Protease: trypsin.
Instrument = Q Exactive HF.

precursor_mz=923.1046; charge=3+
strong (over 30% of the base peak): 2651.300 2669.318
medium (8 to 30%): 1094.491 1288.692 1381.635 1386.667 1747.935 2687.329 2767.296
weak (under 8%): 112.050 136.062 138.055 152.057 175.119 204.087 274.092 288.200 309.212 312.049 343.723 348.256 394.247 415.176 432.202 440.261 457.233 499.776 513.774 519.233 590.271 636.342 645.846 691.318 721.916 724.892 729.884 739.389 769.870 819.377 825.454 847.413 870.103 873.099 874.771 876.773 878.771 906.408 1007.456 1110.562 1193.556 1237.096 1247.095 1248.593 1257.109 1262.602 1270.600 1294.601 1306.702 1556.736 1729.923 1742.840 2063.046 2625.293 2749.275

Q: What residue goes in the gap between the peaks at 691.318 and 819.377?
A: Measured gap 128.059 versus residue mass 128.059: a match to glutamine (Q).

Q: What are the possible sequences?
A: {"[TMTpro]-RRS[Phospho]ELSSADSTVSTSQTASPC[Carbamidomethyl]R": 0.99}

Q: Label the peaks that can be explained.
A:
175.119	y_1+
309.212	b_2++
343.723	b_3-H3PO4++
415.176	y_3-NH3+
432.202	y_3+
457.233	b_4++
513.774	b_5++
519.233	y_4+
590.271	y_5+
691.318	y_6+
819.377	y_7+
906.408	y_8+
1007.456	y_9+
1094.491	y_10+
1193.556	y_11+
1288.692	b_9-H3PO4+
1294.601	y_12+
1381.635	y_13+
1386.667	b_9+
1556.736	b_11-H2O+
1742.840	b_13-H2O+
2767.296	p+

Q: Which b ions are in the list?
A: b2, b4, b5 and b9.

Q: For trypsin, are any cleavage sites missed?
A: 2 missed: after R1 and R2.

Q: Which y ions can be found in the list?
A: y1, y3, y4, y5, y6, y7, y8, y9, y10, y11, y12 and y13.